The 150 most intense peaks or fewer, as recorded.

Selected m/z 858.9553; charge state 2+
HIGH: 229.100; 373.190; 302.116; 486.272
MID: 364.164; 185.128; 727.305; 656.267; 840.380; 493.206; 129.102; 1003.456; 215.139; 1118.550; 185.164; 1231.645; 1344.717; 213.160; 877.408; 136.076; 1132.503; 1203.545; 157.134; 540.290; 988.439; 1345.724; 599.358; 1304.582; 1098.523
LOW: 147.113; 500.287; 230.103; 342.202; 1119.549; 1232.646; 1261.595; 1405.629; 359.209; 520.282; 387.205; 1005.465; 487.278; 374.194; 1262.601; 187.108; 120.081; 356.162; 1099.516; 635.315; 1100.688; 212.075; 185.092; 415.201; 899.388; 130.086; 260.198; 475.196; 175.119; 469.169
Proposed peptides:
  C[Carbamidomethyl]LVGDNFNVVLPEIK: 75%
Neutral mass: 1715.896 Da
Peaks accounted for: 120.08 [immonium F], 129.10 [y1-H2O], 130.09 [y1-NH3], 147.11 [y1], 260.20 [y2], 373.19 [b3], 374.19 [b3 M+1], 1344.72 [y12], 1345.72 [y12 M+1]

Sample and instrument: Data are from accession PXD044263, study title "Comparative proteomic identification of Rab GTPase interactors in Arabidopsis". Source organism: Arabidopsis thaliana. Recorded for this sample: strain: Col-0; material: roots; treatment: naphthyl acetic acid; dose: 5 µM; time: 3 days after treatment (17 days growth); medium: 0.3x Murashige and Skoog, 1% sucrose, liquid; extract: anti-GFP co-immunoprecipitation of crosslinked microsomes. The proteins underwent trypsin digestion. Acquired on Q Exactive.